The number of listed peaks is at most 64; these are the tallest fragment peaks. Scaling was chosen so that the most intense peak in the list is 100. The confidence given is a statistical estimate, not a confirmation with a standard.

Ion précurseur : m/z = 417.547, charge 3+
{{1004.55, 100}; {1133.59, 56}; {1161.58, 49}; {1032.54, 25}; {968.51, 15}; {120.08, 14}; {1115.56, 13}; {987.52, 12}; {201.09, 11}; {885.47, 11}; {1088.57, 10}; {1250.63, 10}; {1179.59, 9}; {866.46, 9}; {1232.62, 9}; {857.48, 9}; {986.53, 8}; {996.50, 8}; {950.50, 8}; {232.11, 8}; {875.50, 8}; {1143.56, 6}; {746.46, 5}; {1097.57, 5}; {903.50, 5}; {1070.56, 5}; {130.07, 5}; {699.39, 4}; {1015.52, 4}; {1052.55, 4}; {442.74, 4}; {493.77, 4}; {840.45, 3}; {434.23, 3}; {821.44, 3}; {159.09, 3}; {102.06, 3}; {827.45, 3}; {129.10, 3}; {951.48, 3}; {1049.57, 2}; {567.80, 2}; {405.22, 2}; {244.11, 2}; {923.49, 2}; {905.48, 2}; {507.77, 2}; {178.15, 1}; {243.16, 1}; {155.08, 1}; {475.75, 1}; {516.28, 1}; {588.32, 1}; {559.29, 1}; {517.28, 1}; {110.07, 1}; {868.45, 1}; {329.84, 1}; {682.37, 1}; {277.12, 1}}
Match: EERRKWFEA 0.99
Mods: none
Formula: C56H83N17O16
Theoretical neutral mass: 1249.6204 Da
Bonds covered: 4 of 8
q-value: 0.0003
Protein: TRIO and F-actin-binding protein (TRIOBP, Q9H2D6)
Species: Homo sapiens
Measured neutral mass: 1249.619 Da
Explained peaks:
{{1004.55, 100} "a7"; {1133.59, 56} "a8"; {1161.58, 49} "b8"; {1032.54, 25} "b7"; {968.51, 15} "n/a"; {120.08, 14} "F immonium"; {1115.56, 13} "n/a"; {987.52, 12} "n/a"; {201.09, 11} "y2-H2O"; {885.47, 11} "b6"; {1088.57, 10} "n/a"; {1250.63, 10} "prec"; {1179.59, 9} "n/a"; {866.46, 9} "n/a"; {1232.62, 9} "n/a"; {857.48, 9} "a6"; {986.53, 8} "n/a"; {996.50, 8} "n/a"; {950.50, 8} "n/a"; {232.11, 8} "n/a"; {875.50, 8} "n/a"; {1143.56, 6} "b8-H2O"; {746.46, 5} "n/a"; {1097.57, 5} "n/a"; {903.50, 5} "n/a"; {1070.56, 5} "n/a"; {130.07, 5} "n/a"; {699.39, 4} "b5"; {1015.52, 4} "b7-NH3"; {1052.55, 4} "n/a"; {442.74, 4} "n/a"; {493.77, 4} "n/a"; {840.45, 3} "n/a"; {434.23, 3} "b6-H2O++"; {821.44, 3} "n/a"; {159.09, 3} "W immonium"; {102.06, 3} "a1"; {827.45, 3} "n/a"; {129.10, 3} "n/a"; {951.48, 3} "n/a"; {1049.57, 2} "n/a"; {567.80, 2} "n/a"; {405.22, 2} "n/a"; {244.11, 2} "n/a"; {923.49, 2} "n/a"; {905.48, 2} "n/a"; {507.77, 2} "b7-H2O++"; {178.15, 1} "n/a"; {243.16, 1} "n/a"; {155.08, 1} "n/a"; {475.75, 1} "n/a"; {516.28, 1} "n/a"; {588.32, 1} "n/a"; {559.29, 1} "n/a"; {517.28, 1} "n/a"; {110.07, 1} "n/a"; {868.45, 1} "b6-NH3"; {329.84, 1} "n/a"; {682.37, 1} "b5-NH3"; {277.12, 1} "n/a"}

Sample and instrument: Sampled organism(s): Homo sapiens. Sample conditions: strain: HCT116; material: colon cancer cells. The peptides went into the measurement without being digested by a protease. Data were collected on Orbitrap Fusion Lumos.